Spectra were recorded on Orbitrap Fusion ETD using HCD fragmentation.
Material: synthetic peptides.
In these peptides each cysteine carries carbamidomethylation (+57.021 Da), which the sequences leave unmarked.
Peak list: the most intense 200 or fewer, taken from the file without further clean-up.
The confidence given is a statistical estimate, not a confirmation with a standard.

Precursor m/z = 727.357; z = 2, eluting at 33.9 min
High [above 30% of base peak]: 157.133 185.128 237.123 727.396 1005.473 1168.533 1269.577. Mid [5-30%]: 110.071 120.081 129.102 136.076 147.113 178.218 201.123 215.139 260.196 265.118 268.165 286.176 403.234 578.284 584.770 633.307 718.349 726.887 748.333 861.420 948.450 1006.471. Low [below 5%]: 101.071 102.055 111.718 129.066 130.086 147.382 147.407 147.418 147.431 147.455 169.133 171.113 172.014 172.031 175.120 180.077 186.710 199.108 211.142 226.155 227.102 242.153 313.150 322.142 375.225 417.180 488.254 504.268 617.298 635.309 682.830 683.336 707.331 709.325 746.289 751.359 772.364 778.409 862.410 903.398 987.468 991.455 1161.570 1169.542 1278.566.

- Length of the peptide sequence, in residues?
  Number of residues: 13.

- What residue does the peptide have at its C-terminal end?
  Lysine [K].

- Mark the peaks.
  y(1) = 147.113, y(2) = 260.196, y(3) = 375.225, y(4) = 504.268, y(5) = 633.307, y(6) = 748.333, y(7) = 861.420, y(8) = 948.450, y(9) = 1005.473, y(10) = 1168.533, y(10)²⁺ = 584.770, y(11) = 1269.577, b(2) = 185.128, b(3) = 286.176, y(1)-H2O = 129.102, y(1)-NH3 = 130.086, y(9)-H2O = 987.468, y(12)-H2O²⁺ = 682.830, b(3)-H2O = 268.165, b(5)-H2O = 488.254, a(2) = 157.133, precursor-H2O²⁺ = 718.349, internal SL = 201.123, internal LT = 215.139, internal TY-CO = 237.123, internal TY = 265.118, internal TYG = 322.142, imm(E) = 102.055, imm(Y) = 136.076, y(12)-H2O²⁺ isotope = 683.336, y(7) isotope = 862.410, y(9) isotope = 1006.471, y(10) isotope = 1169.542

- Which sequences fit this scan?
  ALTYGSLDEEDLK
Match confidence: secure

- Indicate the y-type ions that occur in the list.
  y1, y2, y3, y4, y5, y6, y7, y8, y9, y10 and y11.

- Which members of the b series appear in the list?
  b2 and b3.

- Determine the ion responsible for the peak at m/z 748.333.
  The annotation at m/z 748.333 is y(6), which stands for the last 6 residues (DEEDLK), charge 1+.